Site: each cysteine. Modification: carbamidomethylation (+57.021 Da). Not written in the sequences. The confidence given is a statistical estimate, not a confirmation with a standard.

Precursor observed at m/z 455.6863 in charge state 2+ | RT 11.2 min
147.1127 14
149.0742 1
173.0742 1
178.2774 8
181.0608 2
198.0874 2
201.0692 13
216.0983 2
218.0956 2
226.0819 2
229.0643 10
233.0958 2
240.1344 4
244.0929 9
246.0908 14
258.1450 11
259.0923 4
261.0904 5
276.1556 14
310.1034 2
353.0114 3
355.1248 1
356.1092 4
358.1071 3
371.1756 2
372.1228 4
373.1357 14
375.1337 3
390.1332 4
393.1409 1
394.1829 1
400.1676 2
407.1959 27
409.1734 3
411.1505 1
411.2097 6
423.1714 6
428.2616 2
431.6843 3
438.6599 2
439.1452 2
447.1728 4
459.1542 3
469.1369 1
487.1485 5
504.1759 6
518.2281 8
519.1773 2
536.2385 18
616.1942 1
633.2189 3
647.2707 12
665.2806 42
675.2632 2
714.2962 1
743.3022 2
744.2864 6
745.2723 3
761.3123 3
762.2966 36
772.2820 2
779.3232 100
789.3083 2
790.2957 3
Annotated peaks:
* 147.11 = y1
* 216.10 = NE-CO internal
* 218.10 = a2
* 226.08 = NE-H2O internal
* 229.06 = b2-NH3
* 233.10 = EM-CO internal
* 244.09 = NE internal
* 246.09 = b2
* 258.15 = y2-H2O
* 259.09 = EE internal
* 261.09 = EM internal
* 276.16 = y2
* 355.12 = NEE-H2O internal
* 358.11 = b3-NH3
* 372.12 = EEM-H2O internal
* 373.14 = NEE internal
* 375.13 = b3
* 390.13 = EEM internal
* 407.20 = y3
* 447.17 = precursor-NH3^2+
* 487.15 = b4-NH3
* 504.18 = b4
* 518.23 = y4-H2O
* 519.18 = EEME internal
* 536.24 = y4
* 647.27 = y5-H2O
* 665.28 = y5
* 761.31 = y6-H2O
* 762.30 = y6-NH3
* 779.32 = y6
Proposed sequence: MNEEMEK (99%)
Monoisotopic mass: 909.3572 Da; Precursor mass error: +0.9 ppm; Matched intensity: 79%; Bond coverage: 6 of 6; Residues whose order the peaks leave open: none

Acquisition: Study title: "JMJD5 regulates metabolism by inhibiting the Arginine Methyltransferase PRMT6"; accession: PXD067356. Species listed for the study: Homo sapiens and Mus musculus. Sample conditions: genotype: JMJD5 wild type. Protease used: trypsin. These are HCD spectra acquired on Orbitrap Fusion Lumos.